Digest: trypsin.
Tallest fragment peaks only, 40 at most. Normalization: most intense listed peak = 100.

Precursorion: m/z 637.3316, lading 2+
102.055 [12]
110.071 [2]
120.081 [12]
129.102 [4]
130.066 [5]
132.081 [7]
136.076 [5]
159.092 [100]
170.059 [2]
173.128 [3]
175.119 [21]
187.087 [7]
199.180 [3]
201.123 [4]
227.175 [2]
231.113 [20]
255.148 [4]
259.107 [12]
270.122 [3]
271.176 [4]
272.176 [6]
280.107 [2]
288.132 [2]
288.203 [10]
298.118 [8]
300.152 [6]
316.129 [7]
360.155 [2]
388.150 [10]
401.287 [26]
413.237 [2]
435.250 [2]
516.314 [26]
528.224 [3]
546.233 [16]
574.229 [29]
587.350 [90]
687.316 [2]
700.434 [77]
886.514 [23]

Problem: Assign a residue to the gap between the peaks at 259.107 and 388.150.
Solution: Between the peaks lies a gap of 129.043, matching glutamate (E), for which the residue mass is 129.043.

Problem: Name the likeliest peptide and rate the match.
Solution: (-17.03)-QFEWLADIIR
Reliability: confident, 99%

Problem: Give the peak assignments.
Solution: E immonium = 102.055; F immonium = 120.081; W immonium = 159.092; y1 = 175.119; II-CO internal = 199.180; II internal = 227.175; a2 = 231.113; b2 = 259.107; y2-NH3 = 271.176; EW-CO internal = 288.132; y2 = 288.203; EW-H2O internal = 298.118; EW internal = 316.129; a3 = 360.155; b3 = 388.150; y3 = 401.287; LADI internal = 413.237; y7-NH3++ = 435.250; y4 = 516.314; a4 = 546.233; b4 = 574.229; y5 = 587.350; b5 = 687.316; y6 = 700.434; y7 = 886.514

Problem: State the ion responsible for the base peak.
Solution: It is W immonium at m/z 159.092: the immonium ion of tryptophan.

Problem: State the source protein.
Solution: NAD(P)H oxidase (H2O2-forming) (Duox2, A0A494BAW1), residues 1422 to 1431.